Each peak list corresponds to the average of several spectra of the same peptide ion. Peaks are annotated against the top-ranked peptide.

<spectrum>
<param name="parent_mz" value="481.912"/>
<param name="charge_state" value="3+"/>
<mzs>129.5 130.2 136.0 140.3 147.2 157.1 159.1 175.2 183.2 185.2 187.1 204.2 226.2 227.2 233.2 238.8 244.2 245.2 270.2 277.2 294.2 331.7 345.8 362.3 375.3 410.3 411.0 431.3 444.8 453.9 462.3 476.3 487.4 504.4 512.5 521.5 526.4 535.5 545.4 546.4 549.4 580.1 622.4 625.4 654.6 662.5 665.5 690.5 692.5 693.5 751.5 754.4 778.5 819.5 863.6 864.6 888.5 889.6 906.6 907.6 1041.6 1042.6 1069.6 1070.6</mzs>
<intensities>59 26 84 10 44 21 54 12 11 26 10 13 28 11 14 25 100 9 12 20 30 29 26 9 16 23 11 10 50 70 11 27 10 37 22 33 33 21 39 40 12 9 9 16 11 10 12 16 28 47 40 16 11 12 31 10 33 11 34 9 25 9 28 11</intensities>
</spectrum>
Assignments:
y(1) +K 147.2
y(2) +P 244.2
y(3) +M 375.3
y(5) +SY 625.4
y(6) +E 754.4
b(2) +HR 294.2
b(4) +PL 504.4
b(5) +W 690.5
b(5)^2+ 345.8
b(6) +E 819.5
b(6)^2+ 410.3
b(7) +S 906.6
b(7)^2+ 453.9
b(8) +Y 1069.6
b(8)^2+ 535.5
y(1)-NH3 130.2
y(2)-H2O 226.2
b(2)-NH3 277.2
b(7)-H2O 888.5
b(7)-H2O^2+ 444.8
b(8)-H2O^2+ 526.4
imm Y 136.0
imm W 159.1
b(7)-H2O iso1 889.6
b(7) iso1 907.6
b(8) iso1 1070.6
Top candidate: HRPLWESYMPK (very high, 99%)
Modifications: none | Calculated monoisotopic mass: 1442.7129 Da | Order not fixed by the main ion series: H1-R2, P3-L4

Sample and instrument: Species of origin: Zea mays. Peptides were fragmented with HCD. Fragment m/z values are accurate only to about 0.5.